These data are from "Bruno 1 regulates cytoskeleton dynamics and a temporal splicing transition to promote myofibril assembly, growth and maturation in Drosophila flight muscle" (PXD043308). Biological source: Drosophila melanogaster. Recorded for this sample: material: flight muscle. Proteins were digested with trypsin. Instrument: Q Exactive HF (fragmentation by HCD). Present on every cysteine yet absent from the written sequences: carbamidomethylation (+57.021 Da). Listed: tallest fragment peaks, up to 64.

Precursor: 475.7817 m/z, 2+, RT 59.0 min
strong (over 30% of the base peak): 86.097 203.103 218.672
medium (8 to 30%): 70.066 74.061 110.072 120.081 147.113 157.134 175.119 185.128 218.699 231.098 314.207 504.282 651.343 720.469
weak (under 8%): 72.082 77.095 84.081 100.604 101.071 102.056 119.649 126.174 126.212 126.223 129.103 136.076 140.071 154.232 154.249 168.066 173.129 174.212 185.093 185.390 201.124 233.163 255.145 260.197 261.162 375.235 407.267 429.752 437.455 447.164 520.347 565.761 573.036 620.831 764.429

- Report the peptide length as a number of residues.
  8 residues in total.

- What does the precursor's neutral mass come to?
  The value is 949.549 Da, the product of (m/z − 1.00728) and 2.

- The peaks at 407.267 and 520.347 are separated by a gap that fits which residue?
  A difference of 113.080 is observed; it matches leucine or isoleucine (L/I), residue mass 113.084.

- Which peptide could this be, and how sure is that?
  #1 TESLLFLK (confidence 99%)

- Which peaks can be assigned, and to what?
  147.113	y1
260.197	y2
407.267	y3
520.347	y4
720.469	y6
231.098	b2
129.103	y1-H2O
74.061	a1
203.103	a2
314.207	int(SLL)
84.081	imm K-NH3
86.097	imm L/I
102.056	imm E
120.081	imm F

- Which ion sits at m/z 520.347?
  That peak, m/z 520.347, is y4: the last 4 residues (LFLK), charge 1+.

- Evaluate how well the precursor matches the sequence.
  Calculated m/z 475.7815 implies an error of +0.4 ppm.